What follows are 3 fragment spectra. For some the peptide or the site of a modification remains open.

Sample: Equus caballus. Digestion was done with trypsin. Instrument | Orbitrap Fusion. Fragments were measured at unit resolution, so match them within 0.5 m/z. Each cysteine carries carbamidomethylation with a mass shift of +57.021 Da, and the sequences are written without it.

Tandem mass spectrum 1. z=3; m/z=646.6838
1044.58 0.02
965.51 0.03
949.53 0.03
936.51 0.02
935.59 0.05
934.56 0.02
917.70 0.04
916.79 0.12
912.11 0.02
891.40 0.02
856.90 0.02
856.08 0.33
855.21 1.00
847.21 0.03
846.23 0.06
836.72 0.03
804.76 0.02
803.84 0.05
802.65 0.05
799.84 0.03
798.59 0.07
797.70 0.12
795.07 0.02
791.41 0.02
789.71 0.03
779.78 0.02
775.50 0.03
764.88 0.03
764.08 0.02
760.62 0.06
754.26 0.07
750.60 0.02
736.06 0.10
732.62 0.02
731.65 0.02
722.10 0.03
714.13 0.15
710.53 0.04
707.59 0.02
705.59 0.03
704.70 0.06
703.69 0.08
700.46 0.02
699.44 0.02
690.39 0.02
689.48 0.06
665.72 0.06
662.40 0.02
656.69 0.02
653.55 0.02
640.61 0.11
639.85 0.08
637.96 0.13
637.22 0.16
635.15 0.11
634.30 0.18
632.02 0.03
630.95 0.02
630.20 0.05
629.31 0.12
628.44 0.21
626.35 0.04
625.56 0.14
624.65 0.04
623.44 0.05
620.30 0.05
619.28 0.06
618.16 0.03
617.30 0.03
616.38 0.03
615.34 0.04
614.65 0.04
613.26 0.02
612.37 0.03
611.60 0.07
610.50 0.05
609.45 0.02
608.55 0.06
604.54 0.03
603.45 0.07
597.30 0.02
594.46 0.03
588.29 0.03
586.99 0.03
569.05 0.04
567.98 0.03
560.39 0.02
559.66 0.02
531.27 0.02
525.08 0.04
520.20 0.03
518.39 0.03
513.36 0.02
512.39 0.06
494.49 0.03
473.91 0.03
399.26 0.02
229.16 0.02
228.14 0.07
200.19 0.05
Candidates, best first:
* GVNKLPPPSVM[+15.9949]IEEVNAK - 0.99
Monoisotopic mass: 1937.0292 Da; Precursor error: +0.2 ppm; Explained intensity: 9%; Residues whose order the peaks leave open: G1-K4, P6-V10, M11-I12, E13-K18
Peak assignments:
y8 949.53
y13 2+ 714.13
b4 399.26
b5 512.39
b12 2+ 625.56
precursor-H2O 3+ 640.61
b5 13C 513.36

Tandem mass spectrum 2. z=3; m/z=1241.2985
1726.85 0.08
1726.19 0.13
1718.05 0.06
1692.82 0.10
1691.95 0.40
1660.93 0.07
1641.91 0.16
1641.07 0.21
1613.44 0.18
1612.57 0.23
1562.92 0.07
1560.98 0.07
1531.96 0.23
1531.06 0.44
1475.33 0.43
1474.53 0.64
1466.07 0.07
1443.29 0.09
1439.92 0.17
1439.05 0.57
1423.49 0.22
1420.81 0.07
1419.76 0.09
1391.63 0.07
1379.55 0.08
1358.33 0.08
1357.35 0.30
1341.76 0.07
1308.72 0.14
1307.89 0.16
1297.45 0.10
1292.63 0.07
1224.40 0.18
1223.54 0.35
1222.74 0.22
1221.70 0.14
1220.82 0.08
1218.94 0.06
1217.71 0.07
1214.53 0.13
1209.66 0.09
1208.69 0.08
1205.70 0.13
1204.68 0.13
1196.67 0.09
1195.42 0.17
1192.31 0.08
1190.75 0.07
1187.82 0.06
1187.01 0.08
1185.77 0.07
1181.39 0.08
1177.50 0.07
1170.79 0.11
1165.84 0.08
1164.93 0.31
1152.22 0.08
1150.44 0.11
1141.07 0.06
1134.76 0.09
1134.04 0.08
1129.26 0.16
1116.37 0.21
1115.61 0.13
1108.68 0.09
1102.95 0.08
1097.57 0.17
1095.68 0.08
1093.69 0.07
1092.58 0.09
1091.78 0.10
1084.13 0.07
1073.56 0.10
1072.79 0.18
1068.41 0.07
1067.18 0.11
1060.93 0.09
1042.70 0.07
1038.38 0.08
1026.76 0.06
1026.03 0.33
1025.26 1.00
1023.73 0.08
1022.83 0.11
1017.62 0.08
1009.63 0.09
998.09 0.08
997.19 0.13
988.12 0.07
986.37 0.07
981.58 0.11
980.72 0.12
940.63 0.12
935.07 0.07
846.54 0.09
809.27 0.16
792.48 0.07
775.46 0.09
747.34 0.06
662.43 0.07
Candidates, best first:
* VLQTGYIAYVDELLTYM[+15.9949]NAKPNLFSM[+15.9949]LLTDPR - 0.99
Monoisotopic mass: 3720.8783 Da; Precursor error: -1.2 ppm; Explained intensity: 34%; Residues whose order the peaks leave open: V1-L2, Q3-T4, T15-Y16, M17-K20, P21-N22, F24-D30, P31-R32
Peak assignments:
y9 1095.68
y10 1208.69
y12 1419.76
y16 2+ 940.63
y18 2+ 1072.79
y19 2+ 1129.26
y20 2+ 1185.77
y22 2+ 1307.89
y23 2+ 1357.35
y24 2+ 1439.05
y25 2+ 1474.53
y26 2+ 1531.06
y27 2+ 1612.57
y28 2+ 1641.07
y30 3+ 1170.79
b6 662.43
b7 775.46
b8 846.54
b9 1009.63
b10 1108.68
b11 1223.54
b20 2+ 1152.22
b30 2+ 1726.19
b11-H2O 1205.70
b11 13C 1224.40
y12 13C 1420.81

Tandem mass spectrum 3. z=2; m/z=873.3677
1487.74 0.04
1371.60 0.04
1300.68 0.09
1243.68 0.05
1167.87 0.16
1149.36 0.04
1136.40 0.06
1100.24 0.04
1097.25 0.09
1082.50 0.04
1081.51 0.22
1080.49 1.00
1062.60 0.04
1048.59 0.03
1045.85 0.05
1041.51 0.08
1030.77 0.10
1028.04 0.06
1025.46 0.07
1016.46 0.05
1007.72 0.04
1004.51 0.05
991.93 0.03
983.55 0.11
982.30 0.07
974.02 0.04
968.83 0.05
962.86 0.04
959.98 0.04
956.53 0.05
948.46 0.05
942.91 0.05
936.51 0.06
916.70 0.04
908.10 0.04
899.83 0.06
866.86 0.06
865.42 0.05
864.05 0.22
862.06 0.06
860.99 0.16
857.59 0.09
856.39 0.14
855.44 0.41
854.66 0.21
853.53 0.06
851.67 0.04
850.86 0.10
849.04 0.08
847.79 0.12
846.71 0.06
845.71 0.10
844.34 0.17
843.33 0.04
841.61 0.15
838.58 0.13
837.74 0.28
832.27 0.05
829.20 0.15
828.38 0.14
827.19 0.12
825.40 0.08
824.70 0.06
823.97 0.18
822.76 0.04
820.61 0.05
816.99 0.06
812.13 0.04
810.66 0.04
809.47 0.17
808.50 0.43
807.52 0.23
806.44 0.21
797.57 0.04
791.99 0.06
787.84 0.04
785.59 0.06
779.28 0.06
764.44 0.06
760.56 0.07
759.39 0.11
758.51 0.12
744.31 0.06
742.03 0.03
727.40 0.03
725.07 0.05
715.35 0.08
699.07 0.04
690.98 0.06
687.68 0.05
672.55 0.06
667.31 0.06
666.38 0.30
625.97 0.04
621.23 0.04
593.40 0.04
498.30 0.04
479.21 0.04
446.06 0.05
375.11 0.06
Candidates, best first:
* VCDAGYPSDM[+15.9949]VMQTR - 0.60
* VCDAGYPSDMVM[+15.9949]QTR - 0.40
The fragments leave the site open.
Peak assignments (top candidate):
y8 983.55
y9 1080.49
y10 1243.68
y11 1300.68
y12 1371.60
y14 2+ 823.97
b3 375.11
b6 666.38
y6-NH3 764.44
y9-H2O 1062.60
b6 13C 667.31
y9 13C 1081.51